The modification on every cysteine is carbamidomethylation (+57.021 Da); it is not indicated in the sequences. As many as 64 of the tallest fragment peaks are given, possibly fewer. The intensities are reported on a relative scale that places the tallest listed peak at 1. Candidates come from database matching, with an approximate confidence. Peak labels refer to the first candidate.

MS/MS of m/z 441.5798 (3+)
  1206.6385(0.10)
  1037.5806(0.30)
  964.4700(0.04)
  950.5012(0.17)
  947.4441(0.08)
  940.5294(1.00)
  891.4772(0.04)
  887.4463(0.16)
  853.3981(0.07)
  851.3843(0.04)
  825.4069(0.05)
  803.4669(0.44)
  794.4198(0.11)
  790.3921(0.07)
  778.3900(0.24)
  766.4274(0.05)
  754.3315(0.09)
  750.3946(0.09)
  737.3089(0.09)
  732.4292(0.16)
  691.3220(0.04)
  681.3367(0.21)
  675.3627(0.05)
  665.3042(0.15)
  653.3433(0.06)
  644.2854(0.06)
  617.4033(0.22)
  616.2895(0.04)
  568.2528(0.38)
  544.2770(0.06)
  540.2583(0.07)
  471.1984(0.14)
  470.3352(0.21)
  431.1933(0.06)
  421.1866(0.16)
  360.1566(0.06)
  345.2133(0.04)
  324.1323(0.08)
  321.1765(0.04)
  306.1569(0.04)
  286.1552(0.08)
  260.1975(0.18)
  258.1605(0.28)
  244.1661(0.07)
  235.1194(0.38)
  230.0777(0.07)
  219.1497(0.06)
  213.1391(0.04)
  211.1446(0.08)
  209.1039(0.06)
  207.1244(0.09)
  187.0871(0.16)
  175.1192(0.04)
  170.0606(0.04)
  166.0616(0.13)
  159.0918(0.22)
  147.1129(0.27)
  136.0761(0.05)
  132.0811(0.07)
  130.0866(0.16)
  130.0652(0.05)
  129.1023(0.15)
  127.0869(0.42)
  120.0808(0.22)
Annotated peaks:
y1 +K	147.1129
y2 +I	260.1975
y4 +PL	470.3352
y5 +F	617.4033
y6 +D	732.4292
y7 +A	803.4669
y8 +H	940.5294
y9 +P	1037.5806
b2 +VW	286.1552
b7	853.3981
y1-H2O	129.1023
y1-NH3	130.0866
y10-NH3	1206.6385
a2	258.1605
a7	825.4069
internal PH-CO	207.1244
internal HA	209.1039
internal PL	211.1446
internal PH	235.1194
internal PHA	306.1569
internal HAD	324.1323
internal DFP	360.1566
internal PHAD	421.1866
internal ADFP	431.1933
internal HADF	471.1984
internal PHADF	568.2528
internal PHADFP	665.3042
imm. F	120.0808
imm. W	159.0918
Potential peptides:
1. VWPHADFPLIK - 99%
Molecular formula: C66H95N15O14
Calculated monoisotopic mass: 1321.7183 Da
Matched intensity: 65%
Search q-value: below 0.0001
Neutral mass: 1321.718 Da
Residues whose order the peaks leave open: V1-W2, P8-L9

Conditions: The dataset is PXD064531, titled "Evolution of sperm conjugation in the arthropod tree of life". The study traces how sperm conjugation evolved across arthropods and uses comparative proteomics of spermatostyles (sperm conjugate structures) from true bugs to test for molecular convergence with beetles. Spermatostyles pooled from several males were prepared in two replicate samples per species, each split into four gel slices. Experimental condition: organism: Cuerna striata; material: spermatostyles (pooled from several males); extract: SDS-PAGE gel slice, in-gel tryptic digest; fraction: gel slice 3. Digestion protease: trypsin. Mass spectrometer: Orbitrap Fusion Lumos.